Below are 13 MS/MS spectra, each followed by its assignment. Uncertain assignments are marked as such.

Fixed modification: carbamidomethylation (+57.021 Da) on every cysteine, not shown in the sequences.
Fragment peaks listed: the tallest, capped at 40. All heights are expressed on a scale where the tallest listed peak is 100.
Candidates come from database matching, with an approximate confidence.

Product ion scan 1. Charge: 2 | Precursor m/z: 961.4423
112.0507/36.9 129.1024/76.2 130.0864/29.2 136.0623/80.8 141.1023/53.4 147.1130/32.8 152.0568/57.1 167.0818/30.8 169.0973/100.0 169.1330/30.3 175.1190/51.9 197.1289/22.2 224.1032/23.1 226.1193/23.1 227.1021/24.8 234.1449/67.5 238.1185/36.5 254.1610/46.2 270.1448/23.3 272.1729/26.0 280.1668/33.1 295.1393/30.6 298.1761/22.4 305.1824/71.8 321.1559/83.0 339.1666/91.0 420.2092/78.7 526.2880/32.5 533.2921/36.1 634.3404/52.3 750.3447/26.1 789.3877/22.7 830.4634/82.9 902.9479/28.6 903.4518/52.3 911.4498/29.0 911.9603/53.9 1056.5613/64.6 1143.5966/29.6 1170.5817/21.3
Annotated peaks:
ion	m/z
y1-18	129.10
y1-17	130.09
a2	141.10
y1	147.11
b2	169.10
int PV-28	169.13
int PV	197.13
int PE	227.10
y2	234.14
b3	270.14
int PVT-18	280.17
int PVT	298.18
y3	305.18
b4-98	339.17
y4	420.21
int PVTID	526.29
y5	533.29
y6	634.34
y8	830.46
y10	1056.56
y11	1143.60
Best match: PATS[Phospho]PSGTSPEPVTIDASK
Estimated probability: 85%
Alternative assignments: PATSPS[Phospho]GTSPEPVTIDASK (5%)
The site of the modification is ambiguous.

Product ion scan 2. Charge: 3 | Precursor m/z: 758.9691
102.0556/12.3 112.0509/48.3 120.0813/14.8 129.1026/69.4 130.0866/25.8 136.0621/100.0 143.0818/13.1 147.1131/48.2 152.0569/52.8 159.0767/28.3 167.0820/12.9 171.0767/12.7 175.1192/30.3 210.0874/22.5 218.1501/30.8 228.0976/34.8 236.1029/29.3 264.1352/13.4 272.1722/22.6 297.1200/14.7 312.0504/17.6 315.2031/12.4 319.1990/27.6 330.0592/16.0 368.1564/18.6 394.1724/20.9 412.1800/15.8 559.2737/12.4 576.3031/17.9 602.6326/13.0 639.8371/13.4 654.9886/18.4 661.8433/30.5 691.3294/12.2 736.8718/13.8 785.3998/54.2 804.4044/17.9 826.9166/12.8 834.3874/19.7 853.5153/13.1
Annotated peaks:
ion	m/z
E immonium	102.06
y1-18	129.10
y1-17	130.09
y1	147.11
b2	159.08
y2	218.15
b3-98	228.10
y3	319.20
y5-17	559.27
y5	576.30
y6	691.33
y14-98^2	736.87
y15-98^2	785.40
y7	804.40
y15^2	834.39
Best match: TGS[Phospho]TT[Phospho]PSAGRS[Phospho]LDLDQETAK
Estimated probability: 45%
Alternative assignments: TGS[Phospho]TT[Phospho]PS[Phospho]AGRSLDLDQETAK (25%); TGS[Phospho]T[Phospho]TPSAGRS[Phospho]LDLDQETAK (10%); TGST[Phospho]T[Phospho]PSAGRS[Phospho]LDLDQETAK (5%); other (15%)
The site of the modification is ambiguous.

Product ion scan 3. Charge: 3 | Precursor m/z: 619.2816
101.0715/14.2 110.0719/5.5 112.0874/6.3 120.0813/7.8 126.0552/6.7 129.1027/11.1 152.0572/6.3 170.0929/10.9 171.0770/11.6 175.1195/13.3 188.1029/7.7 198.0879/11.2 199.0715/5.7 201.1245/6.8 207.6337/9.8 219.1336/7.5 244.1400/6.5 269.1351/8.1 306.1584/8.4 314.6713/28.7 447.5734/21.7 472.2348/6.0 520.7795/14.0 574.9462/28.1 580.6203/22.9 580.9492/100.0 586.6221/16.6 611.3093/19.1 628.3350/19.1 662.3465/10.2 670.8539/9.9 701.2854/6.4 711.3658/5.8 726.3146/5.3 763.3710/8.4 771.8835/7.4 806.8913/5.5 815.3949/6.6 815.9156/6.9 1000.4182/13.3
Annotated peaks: nothing assigned
Best match: no confident match

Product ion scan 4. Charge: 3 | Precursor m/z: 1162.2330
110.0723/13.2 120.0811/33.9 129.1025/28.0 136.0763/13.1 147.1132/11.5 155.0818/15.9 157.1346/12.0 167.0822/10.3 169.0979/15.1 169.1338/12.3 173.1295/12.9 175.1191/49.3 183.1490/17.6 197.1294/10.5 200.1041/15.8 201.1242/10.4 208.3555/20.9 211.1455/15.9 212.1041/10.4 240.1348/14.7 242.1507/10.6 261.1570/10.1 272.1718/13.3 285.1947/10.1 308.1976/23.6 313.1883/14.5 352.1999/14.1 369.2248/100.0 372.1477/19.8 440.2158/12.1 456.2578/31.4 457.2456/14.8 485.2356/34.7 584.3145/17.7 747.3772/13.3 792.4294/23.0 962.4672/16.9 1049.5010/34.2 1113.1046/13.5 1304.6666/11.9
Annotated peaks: nothing assigned
Best match: none found

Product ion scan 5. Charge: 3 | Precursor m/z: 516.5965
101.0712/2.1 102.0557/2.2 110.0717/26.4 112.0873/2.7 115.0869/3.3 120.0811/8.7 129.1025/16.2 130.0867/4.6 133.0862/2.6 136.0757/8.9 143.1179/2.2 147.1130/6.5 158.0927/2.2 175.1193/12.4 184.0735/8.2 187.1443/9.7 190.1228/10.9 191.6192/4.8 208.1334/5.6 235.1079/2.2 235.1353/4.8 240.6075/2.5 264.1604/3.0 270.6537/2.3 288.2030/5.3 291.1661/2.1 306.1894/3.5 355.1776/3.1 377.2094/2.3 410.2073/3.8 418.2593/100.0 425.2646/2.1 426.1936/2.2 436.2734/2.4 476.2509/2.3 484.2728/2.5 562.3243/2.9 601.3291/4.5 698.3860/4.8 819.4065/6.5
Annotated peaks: nothing assigned
Best match: unknown

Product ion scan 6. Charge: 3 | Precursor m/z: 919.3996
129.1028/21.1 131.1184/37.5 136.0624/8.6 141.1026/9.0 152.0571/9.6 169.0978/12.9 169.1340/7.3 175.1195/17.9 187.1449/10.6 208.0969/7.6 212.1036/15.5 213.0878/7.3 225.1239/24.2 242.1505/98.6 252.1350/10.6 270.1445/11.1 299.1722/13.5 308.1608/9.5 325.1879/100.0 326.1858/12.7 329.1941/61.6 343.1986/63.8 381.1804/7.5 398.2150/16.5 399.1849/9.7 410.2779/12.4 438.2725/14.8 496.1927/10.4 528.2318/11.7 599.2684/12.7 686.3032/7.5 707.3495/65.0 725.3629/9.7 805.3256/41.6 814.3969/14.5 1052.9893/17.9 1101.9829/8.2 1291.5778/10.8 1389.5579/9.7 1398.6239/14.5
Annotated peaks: nothing assigned
Best match: unidentified

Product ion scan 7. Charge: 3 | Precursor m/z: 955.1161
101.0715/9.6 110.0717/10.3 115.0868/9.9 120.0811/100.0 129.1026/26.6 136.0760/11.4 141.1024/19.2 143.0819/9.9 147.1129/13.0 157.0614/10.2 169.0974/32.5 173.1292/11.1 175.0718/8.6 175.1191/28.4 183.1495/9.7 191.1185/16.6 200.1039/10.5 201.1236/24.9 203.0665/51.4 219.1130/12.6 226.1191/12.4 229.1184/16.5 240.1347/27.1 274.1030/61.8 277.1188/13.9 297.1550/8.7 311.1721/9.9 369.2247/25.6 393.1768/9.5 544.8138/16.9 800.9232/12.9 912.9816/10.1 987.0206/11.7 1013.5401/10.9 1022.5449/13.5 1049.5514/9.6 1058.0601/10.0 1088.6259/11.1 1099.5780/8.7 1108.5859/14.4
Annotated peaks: nothing assigned
Best match: not identified

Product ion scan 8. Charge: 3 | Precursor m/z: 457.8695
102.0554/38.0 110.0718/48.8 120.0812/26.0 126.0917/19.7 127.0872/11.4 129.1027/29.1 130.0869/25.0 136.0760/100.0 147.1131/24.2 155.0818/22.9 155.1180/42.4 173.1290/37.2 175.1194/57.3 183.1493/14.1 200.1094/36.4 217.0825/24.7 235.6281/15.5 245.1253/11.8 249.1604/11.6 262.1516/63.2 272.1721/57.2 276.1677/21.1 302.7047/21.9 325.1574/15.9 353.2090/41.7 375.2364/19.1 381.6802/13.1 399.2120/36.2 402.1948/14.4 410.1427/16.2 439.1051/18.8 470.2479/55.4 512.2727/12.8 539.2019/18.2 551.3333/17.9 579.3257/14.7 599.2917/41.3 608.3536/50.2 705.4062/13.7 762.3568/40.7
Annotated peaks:
ion	m/z
E immonium	102.06
H immonium	110.07
Y immonium	136.08
y1	175.12
y3^2	200.11
int SE	217.08
y4^2	235.63
y2-17	245.13
y2	262.15
y6^2	381.68
y3	399.21
y4	470.25
b5-98	512.27
y5	599.29
y6	762.36
Best match: S[Phospho]LSEIYEAHSR
Estimated probability: 70%
Alternative assignments: SLS[Phospho]EIYEAHSR (30%)
The site of the modification is ambiguous.

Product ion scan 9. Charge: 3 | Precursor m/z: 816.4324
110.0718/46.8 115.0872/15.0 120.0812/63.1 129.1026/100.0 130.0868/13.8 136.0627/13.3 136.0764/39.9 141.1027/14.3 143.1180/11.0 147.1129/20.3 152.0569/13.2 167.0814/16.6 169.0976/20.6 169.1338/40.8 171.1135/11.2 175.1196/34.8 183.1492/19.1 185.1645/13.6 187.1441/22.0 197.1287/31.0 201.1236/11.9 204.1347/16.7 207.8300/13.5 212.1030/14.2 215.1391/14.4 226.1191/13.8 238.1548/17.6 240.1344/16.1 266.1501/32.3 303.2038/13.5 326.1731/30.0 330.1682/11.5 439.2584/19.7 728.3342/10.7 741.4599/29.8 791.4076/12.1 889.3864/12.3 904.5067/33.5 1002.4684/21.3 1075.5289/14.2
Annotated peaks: nothing assigned
Best match: unidentified

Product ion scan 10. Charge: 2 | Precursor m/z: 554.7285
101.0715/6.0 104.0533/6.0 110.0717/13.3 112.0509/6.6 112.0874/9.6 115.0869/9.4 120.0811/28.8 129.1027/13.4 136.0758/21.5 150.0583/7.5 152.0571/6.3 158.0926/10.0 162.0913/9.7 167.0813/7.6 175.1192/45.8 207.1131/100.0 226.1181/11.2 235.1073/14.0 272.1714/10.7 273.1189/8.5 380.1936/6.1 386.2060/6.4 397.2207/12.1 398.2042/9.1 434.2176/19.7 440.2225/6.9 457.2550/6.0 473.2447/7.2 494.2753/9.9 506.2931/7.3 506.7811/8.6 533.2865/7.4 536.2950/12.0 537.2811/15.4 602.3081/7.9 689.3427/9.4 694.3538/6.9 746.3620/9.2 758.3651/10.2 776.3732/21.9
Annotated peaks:
ion	m/z
M immonium	104.05
R-17 immonium	112.09
F immonium	120.08
y1-17	158.09
y1	175.12
a2	207.11
b2	235.11
y4	434.22
y5	533.29
y6-98	602.31
y7-98	689.34
y8-98	776.37
Best match: SFSSS[Phospho]VGMAR
Estimated probability: 75%
Alternative assignments: SFSS[Phospho]SVGMAR (20%)
The site of the modification is ambiguous.

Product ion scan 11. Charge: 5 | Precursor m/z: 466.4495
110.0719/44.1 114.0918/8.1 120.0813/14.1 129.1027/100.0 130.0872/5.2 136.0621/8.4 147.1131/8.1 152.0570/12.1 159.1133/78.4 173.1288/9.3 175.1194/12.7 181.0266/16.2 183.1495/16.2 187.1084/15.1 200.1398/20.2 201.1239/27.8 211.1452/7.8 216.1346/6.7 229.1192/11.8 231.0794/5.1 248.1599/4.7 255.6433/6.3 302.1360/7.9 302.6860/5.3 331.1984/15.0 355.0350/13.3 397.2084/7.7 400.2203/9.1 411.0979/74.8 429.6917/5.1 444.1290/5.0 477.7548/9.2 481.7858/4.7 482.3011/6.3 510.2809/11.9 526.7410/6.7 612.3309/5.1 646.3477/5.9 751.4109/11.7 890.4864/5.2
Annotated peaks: nothing assigned
Best match: no confident match

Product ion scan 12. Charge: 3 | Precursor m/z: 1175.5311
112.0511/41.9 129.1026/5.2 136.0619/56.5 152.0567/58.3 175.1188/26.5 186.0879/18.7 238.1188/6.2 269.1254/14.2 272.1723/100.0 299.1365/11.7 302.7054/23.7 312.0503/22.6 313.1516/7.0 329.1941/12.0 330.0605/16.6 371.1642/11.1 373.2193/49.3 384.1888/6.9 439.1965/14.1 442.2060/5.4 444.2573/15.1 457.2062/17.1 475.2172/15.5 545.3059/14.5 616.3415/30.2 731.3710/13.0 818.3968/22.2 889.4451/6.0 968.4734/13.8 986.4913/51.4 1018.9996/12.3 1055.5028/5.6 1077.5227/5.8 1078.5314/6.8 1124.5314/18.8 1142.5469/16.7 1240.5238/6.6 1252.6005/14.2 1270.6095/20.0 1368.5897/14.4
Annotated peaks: nothing assigned
Best match: unassigned

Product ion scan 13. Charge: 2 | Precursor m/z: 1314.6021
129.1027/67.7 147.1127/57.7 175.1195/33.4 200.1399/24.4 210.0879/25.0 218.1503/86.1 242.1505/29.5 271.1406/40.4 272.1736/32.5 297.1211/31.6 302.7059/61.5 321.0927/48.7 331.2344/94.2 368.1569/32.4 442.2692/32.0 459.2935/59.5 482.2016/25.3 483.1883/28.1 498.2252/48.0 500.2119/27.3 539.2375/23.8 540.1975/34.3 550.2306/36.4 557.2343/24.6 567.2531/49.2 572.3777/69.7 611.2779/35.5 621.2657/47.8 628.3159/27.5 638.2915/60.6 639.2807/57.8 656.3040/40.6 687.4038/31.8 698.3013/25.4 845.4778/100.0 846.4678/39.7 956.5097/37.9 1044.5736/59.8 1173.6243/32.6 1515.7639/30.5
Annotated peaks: nothing assigned
Best match: no confident match

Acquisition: In terms of species, the sample is from Neurospora crassa. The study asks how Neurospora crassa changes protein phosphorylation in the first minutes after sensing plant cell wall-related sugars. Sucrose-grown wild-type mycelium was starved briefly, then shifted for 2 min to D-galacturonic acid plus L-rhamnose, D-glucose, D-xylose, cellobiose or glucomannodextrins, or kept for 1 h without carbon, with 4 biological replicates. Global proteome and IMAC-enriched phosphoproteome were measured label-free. The instrument in this experiment was Q Exactive.